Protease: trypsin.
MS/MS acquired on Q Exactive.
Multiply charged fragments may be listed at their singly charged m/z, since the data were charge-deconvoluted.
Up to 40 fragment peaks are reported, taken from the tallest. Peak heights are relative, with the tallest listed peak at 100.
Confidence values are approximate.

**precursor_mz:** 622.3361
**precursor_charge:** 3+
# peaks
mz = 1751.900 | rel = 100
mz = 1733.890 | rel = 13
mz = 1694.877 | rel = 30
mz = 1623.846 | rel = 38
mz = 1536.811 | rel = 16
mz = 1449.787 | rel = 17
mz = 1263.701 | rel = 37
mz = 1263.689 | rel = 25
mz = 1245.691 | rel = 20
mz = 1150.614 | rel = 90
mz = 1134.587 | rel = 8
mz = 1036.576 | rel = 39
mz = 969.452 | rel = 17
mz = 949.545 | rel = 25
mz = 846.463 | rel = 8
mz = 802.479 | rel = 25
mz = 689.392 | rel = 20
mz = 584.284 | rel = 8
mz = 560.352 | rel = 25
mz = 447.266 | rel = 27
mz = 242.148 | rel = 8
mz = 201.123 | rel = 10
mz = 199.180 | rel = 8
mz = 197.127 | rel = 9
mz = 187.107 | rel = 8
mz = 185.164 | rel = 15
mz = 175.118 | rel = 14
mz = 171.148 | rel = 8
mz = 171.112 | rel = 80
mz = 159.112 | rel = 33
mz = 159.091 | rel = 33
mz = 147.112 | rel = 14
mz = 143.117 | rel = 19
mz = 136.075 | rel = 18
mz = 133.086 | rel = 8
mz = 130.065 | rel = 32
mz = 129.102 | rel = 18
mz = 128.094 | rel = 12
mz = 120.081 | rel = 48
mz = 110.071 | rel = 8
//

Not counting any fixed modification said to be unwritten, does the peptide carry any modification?
Modifications to report: none.

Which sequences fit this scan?
1) LGASSWLNSFLELSGRK, probability 99%

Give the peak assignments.
120.081 imm(F), 129.102 y1-H2O, 143.117 a2, 147.112 y1, 159.091 imm(W), 171.112 b2, 201.123 int(LS), 242.148 b3, 447.266 y4, 560.352 y5, 584.284 b6-H2O, 689.392 y6, 802.479 y7, 949.545 y8, 1036.576 y9, 1150.614 y10, 1245.691 y11-H2O, 1263.701 y11, 1449.787 y12, 1536.811 y13, 1623.846 y14, 1694.877 y15, 1733.890 y16-H2O, 1751.900 y16

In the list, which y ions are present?
y1, y4, y5, y6, y7, y8, y9, y10, y11, y12, y13, y14, y15 and y16.